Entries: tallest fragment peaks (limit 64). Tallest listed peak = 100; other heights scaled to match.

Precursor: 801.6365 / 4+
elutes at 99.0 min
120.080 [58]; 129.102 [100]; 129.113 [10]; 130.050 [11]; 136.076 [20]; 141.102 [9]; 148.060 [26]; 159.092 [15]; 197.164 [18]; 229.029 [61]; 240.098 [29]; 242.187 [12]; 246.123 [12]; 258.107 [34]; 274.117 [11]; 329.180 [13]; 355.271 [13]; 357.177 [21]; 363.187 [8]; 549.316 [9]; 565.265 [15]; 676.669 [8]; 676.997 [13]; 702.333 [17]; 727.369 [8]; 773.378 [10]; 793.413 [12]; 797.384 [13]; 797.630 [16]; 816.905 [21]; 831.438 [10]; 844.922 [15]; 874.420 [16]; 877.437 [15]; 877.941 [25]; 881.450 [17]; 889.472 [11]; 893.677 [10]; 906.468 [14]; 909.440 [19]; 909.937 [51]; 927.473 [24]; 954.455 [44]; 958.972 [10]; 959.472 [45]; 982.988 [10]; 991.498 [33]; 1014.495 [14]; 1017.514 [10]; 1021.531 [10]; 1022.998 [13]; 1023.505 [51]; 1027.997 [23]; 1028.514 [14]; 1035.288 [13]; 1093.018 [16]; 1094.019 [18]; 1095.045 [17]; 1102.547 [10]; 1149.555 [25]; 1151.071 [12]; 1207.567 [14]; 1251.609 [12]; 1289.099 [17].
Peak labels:
* 148.06 = y1 +E
* 363.19 = y3 +SK
* 565.27 = y5 +MA
* 702.33 = y6 +H
* 954.46 = y17^2+
* 1028.00 = y18^2+ +F
* 242.19 = b2 +KL
* 355.27 = b3 +I
* 906.47 = b7
* 1149.56 = b9 +NE
* 1094.02 = b18^2+
* 1251.61 = b21^2+ +LMA
* 130.05 = y1-H2O
* 1207.57 = b20-NH3^2+
* 797.38 = parent-NH3^4+
* 120.08 = imm. F
* 129.11 = imm. R
* 136.08 = imm. Y
* 159.09 = imm. W
* 797.63 = parent-NH3^4+ M+1
Likeliest peptide: KLISWYDNEFGYSNRVVDLMAHMASKE, 0.90
Modified residues: none; Bond coverage: 10 of 26; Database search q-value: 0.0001; From protein: Glyceraldehyde-3-phosphate dehydrogenase (GAPDH, P04406); Protein positions: 309-335; Residues the ladder does not order: K1-L2, S4-D7, N8-E9, G11-D18, L19-A21, M23-A24, S25-K26

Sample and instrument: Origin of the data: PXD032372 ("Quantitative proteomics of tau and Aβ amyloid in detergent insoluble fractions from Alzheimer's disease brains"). Organism(s): Homo sapiens. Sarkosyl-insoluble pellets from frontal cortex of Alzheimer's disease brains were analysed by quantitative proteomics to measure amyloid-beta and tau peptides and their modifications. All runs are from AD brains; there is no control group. Sample conditions: material: frontal cortex; clinical group: Alzheimer's disease. Digestion: Lys-N. Spectra from Orbitrap Eclipse, fragmentation method HCD.